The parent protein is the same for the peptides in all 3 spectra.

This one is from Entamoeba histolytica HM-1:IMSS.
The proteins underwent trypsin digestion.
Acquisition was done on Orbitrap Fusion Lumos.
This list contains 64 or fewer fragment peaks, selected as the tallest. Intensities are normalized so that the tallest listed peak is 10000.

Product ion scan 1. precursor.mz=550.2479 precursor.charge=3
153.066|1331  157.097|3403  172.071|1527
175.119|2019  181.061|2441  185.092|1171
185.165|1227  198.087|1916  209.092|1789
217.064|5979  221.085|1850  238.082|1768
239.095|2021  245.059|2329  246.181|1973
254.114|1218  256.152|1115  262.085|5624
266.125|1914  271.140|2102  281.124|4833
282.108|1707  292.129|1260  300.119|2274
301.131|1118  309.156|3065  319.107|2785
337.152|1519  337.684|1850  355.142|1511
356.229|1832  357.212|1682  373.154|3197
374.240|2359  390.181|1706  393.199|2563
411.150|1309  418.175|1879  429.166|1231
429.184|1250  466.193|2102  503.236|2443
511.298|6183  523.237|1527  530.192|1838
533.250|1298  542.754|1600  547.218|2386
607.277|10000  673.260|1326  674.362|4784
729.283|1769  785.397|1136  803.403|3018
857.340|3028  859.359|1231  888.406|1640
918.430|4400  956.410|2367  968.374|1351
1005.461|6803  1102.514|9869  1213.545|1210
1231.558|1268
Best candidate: M[Oxidation]NGVEPSDEYHQVK
Estimated confidence: firm
Assignments:
607.277	y10-H2O 2+
1102.514	y9
1005.461	y8
511.298	y4
262.085	b2
674.362	y5
918.430	y7
157.097	int. GV
803.403	y6
319.107	b3
393.199	y6-H2O 2+
503.236	y8 2+
547.218	b5
374.240	y3
245.059	b2-NH3
300.119	int. PSD
271.140	int. NGV
246.181	y2
198.087	b2-CH4SO
266.125	int. HQ
418.175	b4
337.684	y5 2+
530.192	b5-NH3
356.229	y3-H2O
729.283	int. PSDEYH
282.108	int. PSD-H2O
390.181	a4
357.212	y3-NH3
542.754	y9-H2O 2+
172.071	int. NG
1231.558	y10
1213.545	y10-H2O
185.092	int. PS
785.397	y6-H2O
301.131	int. YH
256.152	y4 2+

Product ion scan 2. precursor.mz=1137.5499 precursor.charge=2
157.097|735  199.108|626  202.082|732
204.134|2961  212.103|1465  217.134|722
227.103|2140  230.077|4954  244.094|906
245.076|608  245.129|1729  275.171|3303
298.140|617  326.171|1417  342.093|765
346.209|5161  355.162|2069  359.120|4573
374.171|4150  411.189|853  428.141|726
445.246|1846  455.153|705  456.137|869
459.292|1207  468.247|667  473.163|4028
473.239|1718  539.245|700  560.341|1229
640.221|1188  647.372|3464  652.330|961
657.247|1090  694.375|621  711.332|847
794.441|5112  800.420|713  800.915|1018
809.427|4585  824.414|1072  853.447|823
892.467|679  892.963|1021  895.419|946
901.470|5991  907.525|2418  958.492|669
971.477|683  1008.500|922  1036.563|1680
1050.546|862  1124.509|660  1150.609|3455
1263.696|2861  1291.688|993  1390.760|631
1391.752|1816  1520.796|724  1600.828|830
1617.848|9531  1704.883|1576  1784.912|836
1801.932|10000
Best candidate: NDENPSPEQLNEIFSTIAAGK
Estimated confidence: firm
Assignments:
1801.932	y17
1617.848	y15
901.470	y17 2+
346.209	y4
794.441	y8
230.077	b2
809.427	y15 2+
359.120	b3
473.163	b4
647.372	y7
1150.609	y11
275.171	y3
204.134	y2
1263.696	y12
907.525	y9
227.103	int. PE
355.162	int. PEQ
1391.752	y13
1036.563	y10
1704.883	y16
212.103	int. NP
560.341	y6
459.292	y5
640.221	b6-NH3
657.247	b6
892.963	y17-NH3 2+
800.915	y15-NH3 2+
652.330	int. PSPEQL
244.094	int. EN
456.137	b4-NH3
411.189	int. PSPE
711.332	int. PEQLNE
1784.912	y17-NH3
1600.828	y15-NH3
342.093	b3-NH3
202.082	a2
1520.796	y14
800.420	y15-H2O 2+
455.153	b4-H2O
539.245	int. PSPEQ
892.467	y17-H2O 2+
958.492	y18 2+
468.247	int. PEQL
199.108	int. PE-CO
245.076	int. DE
Probable second peptide in the scan: FPEVPEANVQILNEAEYLAK, charge 2, m/z 1137.59; its peaks: b2 245.129, b3 374.171, b4 473.239, y6 694.375, y9 1050.546, y11 1291.688, y12 1390.760

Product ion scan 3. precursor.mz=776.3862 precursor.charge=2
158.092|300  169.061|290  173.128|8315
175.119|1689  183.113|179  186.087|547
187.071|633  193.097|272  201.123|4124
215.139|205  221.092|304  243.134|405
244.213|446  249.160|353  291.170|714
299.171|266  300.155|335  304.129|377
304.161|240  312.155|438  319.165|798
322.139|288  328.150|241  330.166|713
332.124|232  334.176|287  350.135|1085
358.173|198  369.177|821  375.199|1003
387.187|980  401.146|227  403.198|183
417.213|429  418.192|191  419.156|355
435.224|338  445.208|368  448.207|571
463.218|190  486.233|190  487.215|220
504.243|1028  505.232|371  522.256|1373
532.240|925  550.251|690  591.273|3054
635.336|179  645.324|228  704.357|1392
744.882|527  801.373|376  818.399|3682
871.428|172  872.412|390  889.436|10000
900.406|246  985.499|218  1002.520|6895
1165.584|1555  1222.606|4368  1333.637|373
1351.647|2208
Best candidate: SLEGYIANISEAER
Estimated confidence: firm
Assignments:
889.436	y8
173.128	a2
1002.520	y9
1222.606	y11
201.123	b2
818.399	y7
591.273	y5
1351.647	y12
175.119	y1
1165.584	y10
704.357	y6
522.256	a5
350.135	int. EGY
504.243	y4
375.199	y3
387.187	b4
532.240	b5-H2O
369.177	b4-H2O
330.166	b3
550.251	b5
187.071	int. EG
186.087	int. AN
312.155	b3-H2O
243.134	int. LE
872.412	y8-NH3
801.373	y7-NH3
1333.637	y12-H2O
300.155	int. LEG
221.092	int. GY
158.092	y1-NH3
169.061	int. EG-H2O
334.176	int. GYI
193.097	int. GY-CO
299.171	int. IAN
304.161	y2
332.124	int. EGY-H2O
645.324	b6-H2O
487.215	y4-NH3
985.499	y9-NH3
215.139	int. LE-CO
358.173	y3-NH3
463.218	int. LEGY
486.233	y4-H2O
183.113	b2-H2O
871.428	y8-H2O

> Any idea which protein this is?
Calponin homology domain protein, putative (EHI_199000, C4LWU6).

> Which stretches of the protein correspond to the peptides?
MNGVEPSDEYHQVK (276-289), SLEGYIANISEAER (342-355), NDENPSPEQLNEIFSTIAAGK (558-578).

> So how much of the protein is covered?
49 of 619 residues (8%).